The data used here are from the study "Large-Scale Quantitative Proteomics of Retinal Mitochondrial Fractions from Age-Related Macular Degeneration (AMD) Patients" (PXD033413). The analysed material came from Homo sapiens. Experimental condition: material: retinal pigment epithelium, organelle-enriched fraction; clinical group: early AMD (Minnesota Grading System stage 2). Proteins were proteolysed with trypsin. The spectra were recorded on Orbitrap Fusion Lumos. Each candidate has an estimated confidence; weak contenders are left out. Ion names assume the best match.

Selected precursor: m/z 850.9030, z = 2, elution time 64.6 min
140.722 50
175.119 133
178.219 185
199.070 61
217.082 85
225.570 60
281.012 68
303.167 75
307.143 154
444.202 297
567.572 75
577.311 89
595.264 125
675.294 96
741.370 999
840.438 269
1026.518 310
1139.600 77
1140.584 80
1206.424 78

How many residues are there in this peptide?
It has 15 residues.

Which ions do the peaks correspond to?
y6 741.370
y8 1026.518
y3 444.202
y7 840.438
y2 307.143
int(PSIHC(cam)) 595.264
b7 675.294
b2 217.082
y9 1139.600
b2-H2O 199.070

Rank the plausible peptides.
{"DTGSSNLWVPSIHC(cam)K": "99%"}

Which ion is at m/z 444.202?
The signal at m/z 444.202 corresponds to y3, namely the last 3 residues (HCK), charge 1+.